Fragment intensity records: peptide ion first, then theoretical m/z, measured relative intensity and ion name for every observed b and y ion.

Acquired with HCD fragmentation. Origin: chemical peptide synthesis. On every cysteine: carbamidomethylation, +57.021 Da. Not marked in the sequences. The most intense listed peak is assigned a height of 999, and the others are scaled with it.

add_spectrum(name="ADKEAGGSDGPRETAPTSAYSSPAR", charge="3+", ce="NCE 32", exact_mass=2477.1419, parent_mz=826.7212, mzs=[175.119, 187.071, 315.166, 343.209, 430.241, 444.209, 515.246, 517.273, 518.757, 572.267, 680.336, 721.829, 751.373, 795.897, 824.408, 831.348, 838.405, 881.921, 925.437, 939.453, 953.948, 982.459, 1017.977, 1036.506, 1082.499, 1107.543, 1146.546, 1208.591], intensities=[42, 32, 74, 32, 21, 276, 96, 64, 42, 11, 74, 42, 53, 21, 946, 53, 53, 21, 64, 53, 128, 659, 999, 159, 584, 53, 53, 42], label=["y1", "b2", "b3", "y3", "y4", "b4", "b5", "y5", "y10++", "b6", "y6", "b15++", "y7", "y15++", "y16++", "b9", "y8", "y17++", "y18++", "y9", "y19++", "y20++", "y21++", "y10", "y22++", "y11", "y23++", "y12"])

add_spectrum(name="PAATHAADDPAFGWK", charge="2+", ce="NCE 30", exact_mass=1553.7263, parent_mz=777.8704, mzs=[147.113, 169.097, 240.134, 333.192, 341.182, 390.214, 478.241, 509.733, 537.282, 549.278, 583.267, 607.783, 611.778, 620.315, 658.307, 693.826, 705.372, 729.344, 735.342, 820.399, 850.369, 935.426, 1006.463, 1018.459, 1077.500, 1165.527, 1214.559, 1222.549, 1315.607, 1408.628], intensities=[170, 170, 170, 110, 330, 260, 310, 30, 170, 260, 40, 280, 70, 110, 140, 190, 999, 130, 150, 150, 609, 120, 380, 130, 649, 80, 300, 170, 80, 40], label=["y1", "b2", "b3", "y2", "b4", "y3", "b5", "b11++", "y4", "b6", "b12++", "y11++", "b13++", "b7", "y12++", "y13++", "y6", "y14++", "b8", "y7", "b9", "y8", "y9", "b11", "y10", "b12", "y11", "b13", "y12", "b14"])

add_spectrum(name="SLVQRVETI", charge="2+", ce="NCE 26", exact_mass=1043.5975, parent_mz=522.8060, mzs=[132.102, 201.123, 233.150, 292.679, 300.192, 362.192, 406.735, 422.748, 428.250, 457.259, 461.261, 479.290, 584.352, 617.362, 683.420, 745.420, 812.462, 844.489, 913.510], intensities=[200, 749, 509, 10, 130, 30, 60, 310, 20, 110, 10, 20, 110, 190, 170, 709, 559, 999, 240], label=["y1", "b2", "y2", "b5++", "b3", "y3", "b7++", "y7++", "b4", "b8++", "y4", "y8++", "b5", "y5", "b6", "y6", "b7", "y7", "b8"])

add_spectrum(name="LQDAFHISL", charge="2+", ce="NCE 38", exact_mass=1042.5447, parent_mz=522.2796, mzs=[110.071, 132.102, 219.134, 242.150, 332.218, 344.195, 356.674, 357.177, 428.214, 456.732, 469.277, 575.282, 616.345, 687.382, 712.341, 802.409, 912.457, 930.468], intensities=[999, 130, 240, 280, 20, 10, 40, 160, 40, 60, 290, 20, 50, 30, 120, 90, 30, 20], label=["imm(H)", "y1", "y2", "b2", "y3", "y6++", "b6++", "b3", "b4", "b8++", "y4", "b5", "y5", "y6", "b6", "y7", "b8", "y8"])

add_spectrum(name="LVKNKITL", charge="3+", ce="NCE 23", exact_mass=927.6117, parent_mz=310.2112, mzs=[132.102, 213.160, 233.150, 292.200, 348.742, 358.737, 399.266, 408.271, 455.298, 474.329, 583.393, 588.372, 716.466], intensities=[220, 100, 160, 20, 40, 400, 220, 999, 20, 40, 90, 250, 100], label=["y1", "b2", "y2", "b5++", "b6++", "y6++", "b7++", "y7++", "b4", "y4", "b5", "y5", "y6"])

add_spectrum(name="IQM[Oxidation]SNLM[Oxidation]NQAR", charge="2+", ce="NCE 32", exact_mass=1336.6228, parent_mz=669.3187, mzs=[175.119, 242.150, 246.156, 374.215, 374.692, 389.185, 431.714, 475.230, 476.217, 488.258, 548.747, 590.260, 612.777, 635.293, 703.344, 748.377, 862.420, 949.452, 1096.487, 1224.546], intensities=[230, 999, 270, 150, 20, 180, 20, 20, 40, 500, 90, 40, 90, 549, 30, 320, 260, 659, 579, 20], label=["y1", "b2", "y2", "y3", "y6++", "b3", "y7++", "y8++", "b4", "y4", "y9++", "b5", "y10++", "y5", "b6", "y6", "y7", "y8", "y9", "y10"])

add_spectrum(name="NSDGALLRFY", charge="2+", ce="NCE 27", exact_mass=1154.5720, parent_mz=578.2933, mzs=[182.081, 202.082, 317.109, 329.150, 356.213, 374.131, 414.222, 420.242, 445.168, 485.251, 487.756, 521.272, 558.252, 598.335, 671.336, 711.419, 782.456, 827.437, 839.477, 954.504, 974.505, 1041.536], intensities=[150, 769, 180, 230, 30, 110, 80, 10, 170, 559, 20, 30, 70, 959, 20, 979, 290, 190, 979, 999, 50, 140], label=["y1", "b2", "b3", "y2", "y5++", "b4", "b8++", "y7++", "b5", "y3", "b9++", "y9++", "b6", "y4", "b7", "y5", "y6", "b8", "y7", "y8", "b9", "y9"])

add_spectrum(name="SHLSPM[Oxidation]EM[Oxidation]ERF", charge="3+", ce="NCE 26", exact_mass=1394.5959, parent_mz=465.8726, mzs=[166.086, 225.098, 261.637, 299.636, 322.187, 335.155, 338.182, 364.158, 399.676, 425.214, 437.675, 451.230, 473.194, 486.202, 522.267, 529.718, 586.260, 598.265, 615.766, 669.302, 727.308, 798.345, 874.343, 971.396], intensities=[120, 539, 360, 80, 130, 440, 190, 50, 150, 889, 20, 599, 100, 539, 370, 110, 30, 639, 90, 260, 999, 120, 90, 30], label=["y1", "b2", "b5++", "y4++", "y2", "b6++", "b3", "y5++", "b7++", "b4", "y6++", "y3", "b8++", "y7++", "b5", "y8++", "y9++", "y4", "b10++", "b6", "y5", "b7", "y6", "y7"])

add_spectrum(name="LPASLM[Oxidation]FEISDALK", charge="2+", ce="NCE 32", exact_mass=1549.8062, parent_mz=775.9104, mzs=[147.113, 211.144, 260.197, 282.181, 331.234, 369.213, 446.261, 482.297, 533.293, 535.265, 591.807, 629.333, 635.323, 646.377, 670.842, 719.368, 775.420, 776.401, 905.444, 922.488, 1018.528, 1069.523, 1105.560, 1182.608, 1220.587, 1269.640, 1291.624, 1340.677, 1437.729], intensities=[290, 330, 160, 190, 210, 240, 90, 70, 240, 30, 20, 70, 30, 180, 20, 999, 210, 539, 160, 400, 50, 280, 10, 110, 60, 250, 50, 220, 40], label=["y1", "b2", "y2", "b3", "y3", "b4", "y4", "b5", "y5", "y9++", "y10++", "b6", "y11++", "y6", "y12++", "y13++", "y7", "b7", "b8", "y8", "b9", "y9", "b10", "y10", "b11", "y11", "b12", "y12", "y13"])